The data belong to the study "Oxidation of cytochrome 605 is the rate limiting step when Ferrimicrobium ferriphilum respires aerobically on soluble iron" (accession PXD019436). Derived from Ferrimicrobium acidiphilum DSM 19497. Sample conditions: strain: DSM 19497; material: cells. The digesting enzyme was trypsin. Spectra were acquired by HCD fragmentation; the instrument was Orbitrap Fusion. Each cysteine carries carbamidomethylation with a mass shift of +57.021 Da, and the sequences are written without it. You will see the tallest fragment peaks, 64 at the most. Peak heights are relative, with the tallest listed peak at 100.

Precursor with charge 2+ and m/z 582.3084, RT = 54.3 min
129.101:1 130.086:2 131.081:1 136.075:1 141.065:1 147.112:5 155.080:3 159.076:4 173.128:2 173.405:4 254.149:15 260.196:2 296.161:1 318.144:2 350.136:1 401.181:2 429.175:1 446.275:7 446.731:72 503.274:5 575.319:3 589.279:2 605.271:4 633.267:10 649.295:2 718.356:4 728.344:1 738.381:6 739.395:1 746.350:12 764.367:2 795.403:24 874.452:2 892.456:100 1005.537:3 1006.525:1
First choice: ASLPGYEWLK, almost certain, 99%
Modifications: none; Chemical formula: C56H82N12O15; Calculated monoisotopic mass: 1162.6023 Da; Error: -0.0 ppm; Matched intensity: 91%; Bonds covered: 8 of 9; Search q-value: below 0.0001; Organism: Ferrimicrobium acidiphilum
Fragment ions:
- y(7)+, 892.456
- y(7)++, 446.731
- y(6)+, 795.403
- b(3)-H2O+, 254.149
- internal-PGYEWL, 746.350
- internal-PGYEW, 633.267
- y(3)+, 446.275
- y(5)+, 738.381
- y(8)++, 503.274
- y(1)+, 147.112
- b(2)+, 159.076
- y(8)+, 1005.537
- y(4)+, 575.319
- internal-PG, 155.080
- y(2)+, 260.196
- y(7)-H2O+, 874.452
- internal-PGY, 318.144
- y(1)-NH3+, 130.086
- immonium Y, 136.075
- y(1)-H2O+, 129.101
- a(2)+, 131.081
- b(2)-H2O+, 141.065
- internal-GYE, 350.136